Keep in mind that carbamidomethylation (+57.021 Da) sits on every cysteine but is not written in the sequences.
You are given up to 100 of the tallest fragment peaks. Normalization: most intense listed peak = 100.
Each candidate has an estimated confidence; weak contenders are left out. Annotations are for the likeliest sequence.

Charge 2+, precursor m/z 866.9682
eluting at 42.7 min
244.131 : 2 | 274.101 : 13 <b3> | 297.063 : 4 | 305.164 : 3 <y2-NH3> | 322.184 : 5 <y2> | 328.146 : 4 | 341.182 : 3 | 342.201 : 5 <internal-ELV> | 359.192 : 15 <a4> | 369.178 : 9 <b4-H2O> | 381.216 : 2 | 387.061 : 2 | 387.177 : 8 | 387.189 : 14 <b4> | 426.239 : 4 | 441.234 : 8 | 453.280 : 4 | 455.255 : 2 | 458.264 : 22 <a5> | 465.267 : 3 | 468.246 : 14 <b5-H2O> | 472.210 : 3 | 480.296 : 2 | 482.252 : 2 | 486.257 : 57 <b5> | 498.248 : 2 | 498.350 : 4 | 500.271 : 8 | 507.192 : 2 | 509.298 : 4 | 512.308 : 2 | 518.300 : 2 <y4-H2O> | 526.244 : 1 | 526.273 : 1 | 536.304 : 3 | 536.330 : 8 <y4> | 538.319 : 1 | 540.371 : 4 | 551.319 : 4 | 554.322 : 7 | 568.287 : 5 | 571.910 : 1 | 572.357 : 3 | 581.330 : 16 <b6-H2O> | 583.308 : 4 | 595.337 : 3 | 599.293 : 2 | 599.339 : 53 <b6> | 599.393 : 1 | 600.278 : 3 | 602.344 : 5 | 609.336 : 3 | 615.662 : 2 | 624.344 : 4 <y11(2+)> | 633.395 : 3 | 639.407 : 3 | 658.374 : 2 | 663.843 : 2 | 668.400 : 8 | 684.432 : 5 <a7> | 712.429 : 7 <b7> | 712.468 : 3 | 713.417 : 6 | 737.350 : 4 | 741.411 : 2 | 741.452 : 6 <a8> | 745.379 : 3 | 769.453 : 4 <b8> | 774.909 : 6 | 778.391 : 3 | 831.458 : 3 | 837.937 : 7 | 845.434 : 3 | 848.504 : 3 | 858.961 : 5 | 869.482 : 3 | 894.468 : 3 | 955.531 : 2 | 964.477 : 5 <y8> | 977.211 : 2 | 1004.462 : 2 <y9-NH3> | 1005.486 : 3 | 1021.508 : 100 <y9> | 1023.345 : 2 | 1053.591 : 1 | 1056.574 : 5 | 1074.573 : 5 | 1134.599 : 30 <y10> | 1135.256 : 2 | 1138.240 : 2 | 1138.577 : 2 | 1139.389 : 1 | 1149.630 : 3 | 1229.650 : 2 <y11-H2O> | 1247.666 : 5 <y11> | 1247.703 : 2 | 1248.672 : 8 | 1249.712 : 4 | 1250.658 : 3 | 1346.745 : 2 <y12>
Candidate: SGELVLIGANQDTLFR (high)
Mods: none; Elemental formula: C76H125N21O25; Calculated mass: 1731.9155 Da; Share of listed intensity explained: 62%; Bond coverage: 8 of 15; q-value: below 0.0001; Source protein: CoA-transferase family III protein (CCNA_03677, A0A0H3CE04); Residues: 247-262; Protein's organism: Caulobacter vibrioides; Stretches of unproven order: S1-E3, A9-D12, T13-L14, F15-R16

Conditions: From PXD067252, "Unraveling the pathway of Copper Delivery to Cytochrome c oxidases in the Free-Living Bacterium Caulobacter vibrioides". Sample origin: Caulobacter vibrioides NA1000. Sample details: strain: NA1000; material: whole cells. Digest: trypsin. Mass spectrometer: timsTOF Pro.